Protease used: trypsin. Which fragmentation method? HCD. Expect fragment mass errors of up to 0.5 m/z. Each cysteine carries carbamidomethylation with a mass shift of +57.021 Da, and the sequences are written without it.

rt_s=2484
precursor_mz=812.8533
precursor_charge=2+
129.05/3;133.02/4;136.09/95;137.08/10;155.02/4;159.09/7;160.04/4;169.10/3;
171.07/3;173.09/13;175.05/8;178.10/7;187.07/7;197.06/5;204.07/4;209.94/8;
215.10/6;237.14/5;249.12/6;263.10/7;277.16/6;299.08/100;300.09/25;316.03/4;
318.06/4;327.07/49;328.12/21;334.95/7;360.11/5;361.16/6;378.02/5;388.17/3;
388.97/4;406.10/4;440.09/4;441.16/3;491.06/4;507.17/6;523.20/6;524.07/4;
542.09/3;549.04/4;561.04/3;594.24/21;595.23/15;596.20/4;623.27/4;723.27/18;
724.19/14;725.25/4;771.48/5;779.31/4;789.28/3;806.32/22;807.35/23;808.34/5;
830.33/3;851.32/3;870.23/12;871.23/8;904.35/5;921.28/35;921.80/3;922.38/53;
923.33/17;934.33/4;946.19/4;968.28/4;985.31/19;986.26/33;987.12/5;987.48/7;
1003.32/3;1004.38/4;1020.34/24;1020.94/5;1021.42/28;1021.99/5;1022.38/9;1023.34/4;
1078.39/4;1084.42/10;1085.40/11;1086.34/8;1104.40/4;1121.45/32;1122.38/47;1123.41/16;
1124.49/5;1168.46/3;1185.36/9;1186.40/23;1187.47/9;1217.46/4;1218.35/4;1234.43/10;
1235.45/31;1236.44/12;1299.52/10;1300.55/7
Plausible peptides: {"YYLTVDM[Oxidation]ESTACR": "confident, 99%"}
PTMs: oxidation on M7; Theoretical neutral mass: 1623.6909 Da; Precursor error: +0.7 ppm; Bond coverage: 10 of 12; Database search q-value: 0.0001; Precursor neutral mass: 1623.692 Da; Residues whose order the peaks leave open: A11-C12
Explained peaks: 175.05 -> y1 | 299.08 -> a2 | 318.06 -> y2-17 | 327.07 -> b2 | 388.17 -> y3-18 | 406.10 -> y3 | 440.09 -> b3 | 507.17 -> y4 | 523.20 -> b4-18 | 594.24 -> y5 | 723.27 -> y6 | 870.23 -> y7 | 871.23 -> y7+i | 968.28 -> y8-17 | 985.31 -> y8 | 1084.42 -> y9 | 1168.46 -> y10-17 | 1185.36 -> y10